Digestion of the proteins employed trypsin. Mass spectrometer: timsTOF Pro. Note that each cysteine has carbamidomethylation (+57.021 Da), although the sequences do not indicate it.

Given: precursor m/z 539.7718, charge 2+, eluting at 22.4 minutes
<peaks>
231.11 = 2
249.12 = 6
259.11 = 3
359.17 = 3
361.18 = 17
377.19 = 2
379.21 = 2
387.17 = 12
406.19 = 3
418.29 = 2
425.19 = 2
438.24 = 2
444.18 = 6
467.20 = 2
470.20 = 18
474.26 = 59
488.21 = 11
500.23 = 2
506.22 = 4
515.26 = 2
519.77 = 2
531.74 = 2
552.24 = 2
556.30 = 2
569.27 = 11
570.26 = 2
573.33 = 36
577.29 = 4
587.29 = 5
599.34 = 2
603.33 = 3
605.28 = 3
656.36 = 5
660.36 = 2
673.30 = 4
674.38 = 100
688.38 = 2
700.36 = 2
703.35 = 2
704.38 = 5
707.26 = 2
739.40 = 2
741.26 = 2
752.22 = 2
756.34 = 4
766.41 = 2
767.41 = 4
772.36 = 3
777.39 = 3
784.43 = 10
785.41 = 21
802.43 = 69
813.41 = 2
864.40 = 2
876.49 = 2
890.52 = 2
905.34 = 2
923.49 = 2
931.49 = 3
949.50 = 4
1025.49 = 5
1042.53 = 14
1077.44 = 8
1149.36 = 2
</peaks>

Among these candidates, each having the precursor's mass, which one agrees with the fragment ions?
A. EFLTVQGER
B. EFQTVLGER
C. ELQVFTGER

Pick B, EFQTVLGER. For the b and y ions, the match counts are 3 for A, 8 for B and 2 for C.

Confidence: very strong, 99%
Peak annotations: a2+ (249.12), b2-H2O+ (259.11), y3+ (361.18), a3+ (377.19), b3-H2O+ (387.17), y4+ (474.26), b4-H2O+ (488.21), b4+ (506.22), y5-NH3+ (556.30), y5+ (573.33), a5+ (577.29), b5+ (605.28), y6-H2O+ (656.36), y6+ (674.38), b6-H2O+ (700.36), y7-H2O+ (784.43), y7-NH3+ (785.41), y7+ (802.43), y8-H2O+ (931.49), y8+ (949.50)